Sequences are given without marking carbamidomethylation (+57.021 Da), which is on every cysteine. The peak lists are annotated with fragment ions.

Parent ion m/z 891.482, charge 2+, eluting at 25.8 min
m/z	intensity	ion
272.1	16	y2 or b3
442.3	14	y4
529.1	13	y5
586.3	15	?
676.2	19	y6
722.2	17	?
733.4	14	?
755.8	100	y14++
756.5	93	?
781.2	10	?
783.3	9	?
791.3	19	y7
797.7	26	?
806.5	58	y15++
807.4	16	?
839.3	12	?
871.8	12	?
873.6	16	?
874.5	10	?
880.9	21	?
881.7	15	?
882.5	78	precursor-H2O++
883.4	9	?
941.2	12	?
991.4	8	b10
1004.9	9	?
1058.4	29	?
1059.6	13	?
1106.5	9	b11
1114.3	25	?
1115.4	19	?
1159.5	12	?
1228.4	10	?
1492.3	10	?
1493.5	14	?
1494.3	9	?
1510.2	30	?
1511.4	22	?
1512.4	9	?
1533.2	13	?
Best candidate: VATPANNPLLDFSGLPR
Confidence: confident
Formula: C80H128N22O24; Calculated monoisotopic mass: 1780.9472 Da; Matched intensity: 39%; Bond coverage: 6 of 16; Neutral mass: 1780.949 Da

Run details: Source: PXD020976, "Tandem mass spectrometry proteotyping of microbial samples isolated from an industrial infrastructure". Proteins were digested with trypsin. Measured on LTQ Orbitrap. Fragments were measured at unit resolution, so match them within 0.5 m/z.